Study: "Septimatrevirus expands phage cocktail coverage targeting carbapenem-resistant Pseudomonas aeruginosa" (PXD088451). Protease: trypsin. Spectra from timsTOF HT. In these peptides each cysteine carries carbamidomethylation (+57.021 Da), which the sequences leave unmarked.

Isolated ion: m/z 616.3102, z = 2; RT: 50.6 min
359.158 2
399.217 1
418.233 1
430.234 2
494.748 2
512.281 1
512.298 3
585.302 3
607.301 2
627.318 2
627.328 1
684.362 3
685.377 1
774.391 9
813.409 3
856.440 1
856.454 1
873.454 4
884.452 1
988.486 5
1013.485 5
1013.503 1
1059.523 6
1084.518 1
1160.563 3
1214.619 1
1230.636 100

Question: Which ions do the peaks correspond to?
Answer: y3 (399.217) | y4 (512.298) | y5 (627.318) | y6 (774.391) | y7 (873.454) | y8 (988.486) | y8++ (494.748) | y9 (1059.523) | y10 (1160.563) | b4 (359.158) | y7-NH3 (856.440) | precursor-H2O++ (607.301)

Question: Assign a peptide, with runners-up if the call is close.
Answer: ATADVFDLHSR
Confidence in the match: high
Close rivals: none

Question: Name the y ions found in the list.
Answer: y3, y4, y5, y6, y7, y8, y9 and y10.

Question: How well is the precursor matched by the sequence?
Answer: Error +5.3 ppm vs. calculated m/z 616.3069.

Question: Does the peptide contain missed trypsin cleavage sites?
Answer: Missed sites: 0.

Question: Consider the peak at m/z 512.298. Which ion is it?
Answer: Peak m/z 512.298 -> y4: the last 4 residues (LHSR), charge 1+.